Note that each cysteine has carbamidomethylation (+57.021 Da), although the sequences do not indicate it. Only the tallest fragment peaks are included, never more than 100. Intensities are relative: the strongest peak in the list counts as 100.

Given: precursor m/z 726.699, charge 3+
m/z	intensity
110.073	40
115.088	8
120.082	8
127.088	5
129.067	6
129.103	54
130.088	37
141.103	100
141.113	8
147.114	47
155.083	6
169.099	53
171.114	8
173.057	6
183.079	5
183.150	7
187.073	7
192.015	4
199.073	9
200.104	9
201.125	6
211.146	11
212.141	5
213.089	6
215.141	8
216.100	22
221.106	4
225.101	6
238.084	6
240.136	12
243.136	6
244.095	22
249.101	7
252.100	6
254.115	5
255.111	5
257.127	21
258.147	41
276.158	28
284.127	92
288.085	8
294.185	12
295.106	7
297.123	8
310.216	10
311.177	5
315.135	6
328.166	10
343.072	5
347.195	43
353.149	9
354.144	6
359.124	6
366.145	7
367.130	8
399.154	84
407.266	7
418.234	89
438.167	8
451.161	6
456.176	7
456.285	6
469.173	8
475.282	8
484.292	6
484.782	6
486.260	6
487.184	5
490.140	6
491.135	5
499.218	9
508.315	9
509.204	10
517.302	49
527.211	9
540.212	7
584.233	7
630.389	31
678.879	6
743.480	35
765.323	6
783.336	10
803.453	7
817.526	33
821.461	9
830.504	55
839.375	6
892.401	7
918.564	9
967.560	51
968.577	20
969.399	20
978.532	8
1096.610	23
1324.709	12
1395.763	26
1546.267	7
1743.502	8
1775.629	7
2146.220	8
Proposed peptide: PADDGAGAQADLEHSLLVAAEK [confident]
Mods: none; Monoisotopic mass: 2177.0600 Da
Peak labels: 147.11 [y(1)+ +K], 276.16 [y(2)+ +E], 347.20 [y(3)+ +A], 418.23 [y(4)+ +A], 517.30 [y(5)+ +V], 630.39 [y(6)+ +L], 743.48 [y(7)+ +L], 830.50 [y(8)+ +S], 967.56 [y(9)+ +H], 484.29 [y(9)++], 1096.61 [y(10)+ +E], 1324.71 [y(12)+ +DL], 1395.76 [y(13)+ +A], 169.10 [b(2)+ +PA], 284.13 [b(3)+ +D], 399.15 [b(4)+ +D], 456.18 [b(5)+ +G], 527.21 [b(6)+ +A], 584.23 [b(7)+ +G], 783.34 [b(9)+ +AQ], 969.40 [b(11)+ +AD], 129.10 [y(1)-H2O+], 130.09 [y(1)-NH3+], 258.15 [y(2)-H2O+], 475.28 [y(9)-H2O++], 438.17 [b(5)-H2O+], 509.20 [b(6)-H2O+], 765.32 [b(9)-H2O+], 141.10 [a(2)+], 499.22 [a(6)+], 129.07 [internal GA], 171.11 [internal VA], 173.06 [internal DG], 187.07 [internal AD], 200.10 [internal AQ], 201.13 [internal SL], 215.14 [internal LE-CO], 225.10 [internal HS], 243.14 [internal LE], 244.10 [internal DGA], 257.13 [internal GAQ], 288.09 [internal DDG], 315.14 [internal QAD], 328.17 [internal AGAQ], 354.14 [internal EHS], 359.12 [internal ADDG], 110.07 [immonium H]

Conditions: The sample under study is from Homo sapiens. Fragmentation used: HCD.